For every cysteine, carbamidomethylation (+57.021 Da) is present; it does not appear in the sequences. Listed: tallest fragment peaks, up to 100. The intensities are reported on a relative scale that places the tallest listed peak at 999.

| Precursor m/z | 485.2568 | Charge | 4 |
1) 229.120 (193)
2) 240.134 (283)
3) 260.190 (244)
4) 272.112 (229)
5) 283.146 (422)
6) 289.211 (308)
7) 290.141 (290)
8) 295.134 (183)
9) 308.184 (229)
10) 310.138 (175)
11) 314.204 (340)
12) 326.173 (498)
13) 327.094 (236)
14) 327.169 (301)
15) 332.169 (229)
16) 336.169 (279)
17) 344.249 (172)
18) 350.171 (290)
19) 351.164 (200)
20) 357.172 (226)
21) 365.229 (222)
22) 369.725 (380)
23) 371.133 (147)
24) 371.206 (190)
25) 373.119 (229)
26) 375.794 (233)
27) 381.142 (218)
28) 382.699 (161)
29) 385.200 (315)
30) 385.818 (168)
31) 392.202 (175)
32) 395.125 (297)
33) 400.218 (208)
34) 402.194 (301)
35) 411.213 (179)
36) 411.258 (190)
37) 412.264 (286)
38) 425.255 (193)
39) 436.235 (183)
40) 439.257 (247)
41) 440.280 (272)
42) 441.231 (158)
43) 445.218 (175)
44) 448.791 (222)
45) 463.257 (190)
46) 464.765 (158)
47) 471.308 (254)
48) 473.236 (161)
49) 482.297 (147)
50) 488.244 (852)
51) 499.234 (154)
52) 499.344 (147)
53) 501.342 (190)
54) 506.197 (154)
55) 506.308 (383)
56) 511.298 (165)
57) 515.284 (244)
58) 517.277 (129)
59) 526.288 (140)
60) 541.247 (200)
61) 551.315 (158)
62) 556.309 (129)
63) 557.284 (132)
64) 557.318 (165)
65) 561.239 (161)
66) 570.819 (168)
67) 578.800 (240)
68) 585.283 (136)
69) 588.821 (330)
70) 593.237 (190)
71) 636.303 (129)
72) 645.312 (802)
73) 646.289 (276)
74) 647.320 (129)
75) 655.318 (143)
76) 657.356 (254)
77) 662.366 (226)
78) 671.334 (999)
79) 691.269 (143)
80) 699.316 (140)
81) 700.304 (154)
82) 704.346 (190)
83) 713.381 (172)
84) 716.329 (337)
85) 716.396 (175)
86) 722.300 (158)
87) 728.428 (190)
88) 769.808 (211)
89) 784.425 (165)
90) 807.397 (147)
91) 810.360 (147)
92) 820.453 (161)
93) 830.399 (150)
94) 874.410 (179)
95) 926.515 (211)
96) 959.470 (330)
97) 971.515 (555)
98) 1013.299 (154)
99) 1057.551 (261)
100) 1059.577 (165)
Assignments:
327.169  b7-18^2+
336.169  b7^2+
350.171  y6-17^2+
400.218  b4
556.309  b6
645.312  y5
671.334  b7
699.316  y6-17
784.425  b8
1057.551  y9
Possible identities:
  AKEAVGDLPVELAFEGHR (confidence 90%)
PTMs: none
Molecular formula: C86H136N24O27
Calculated mass: 1937.0007 Da
Error: -1.3 ppm
Share of listed intensity explained: 15%
Protein match: Carboxypeptidase S (CCNA_00773, A0A0H3C6J6)
Protein's organism: Caulobacter vibrioides
Residues the ladder does not order: A1-A4, V5-G6, V10-A13, F14-R18

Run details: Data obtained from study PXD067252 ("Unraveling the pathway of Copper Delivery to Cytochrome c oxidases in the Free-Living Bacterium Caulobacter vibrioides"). The sample analysed here came from Caulobacter vibrioides NA1000. Sample conditions: strain: NA1000; material: whole cells. Cleavage enzyme: trypsin. Note that the instrument was timsTOF Pro.